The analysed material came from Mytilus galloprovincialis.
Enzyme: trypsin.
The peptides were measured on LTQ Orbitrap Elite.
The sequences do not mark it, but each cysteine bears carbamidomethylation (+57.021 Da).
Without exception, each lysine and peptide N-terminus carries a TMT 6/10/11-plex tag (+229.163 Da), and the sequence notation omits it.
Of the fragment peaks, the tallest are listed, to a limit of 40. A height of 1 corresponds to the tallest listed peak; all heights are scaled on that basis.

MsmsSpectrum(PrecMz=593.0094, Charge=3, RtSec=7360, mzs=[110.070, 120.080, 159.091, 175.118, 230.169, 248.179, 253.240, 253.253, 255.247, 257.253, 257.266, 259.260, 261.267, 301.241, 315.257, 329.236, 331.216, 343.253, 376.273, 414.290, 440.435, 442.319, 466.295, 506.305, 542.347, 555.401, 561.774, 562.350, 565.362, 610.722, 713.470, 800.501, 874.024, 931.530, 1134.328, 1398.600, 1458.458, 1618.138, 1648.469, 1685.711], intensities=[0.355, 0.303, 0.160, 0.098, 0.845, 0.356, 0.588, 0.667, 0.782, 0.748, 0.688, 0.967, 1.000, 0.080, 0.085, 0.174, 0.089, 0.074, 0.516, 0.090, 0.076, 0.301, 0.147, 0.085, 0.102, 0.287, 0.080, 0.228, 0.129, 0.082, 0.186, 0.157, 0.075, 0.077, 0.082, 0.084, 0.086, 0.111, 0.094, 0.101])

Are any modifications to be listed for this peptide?
No reportable modification.

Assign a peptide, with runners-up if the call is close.
VIITGSAESQWK
Probability correct: 99%

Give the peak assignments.
376.273 is y1, 562.350 is y2, 329.236 is b1, 442.319 is b2, 555.401 is b3, 713.470 is b5, 800.501 is b6, 301.241 is a1, 159.091 is imm. W, 230.169 is intact tag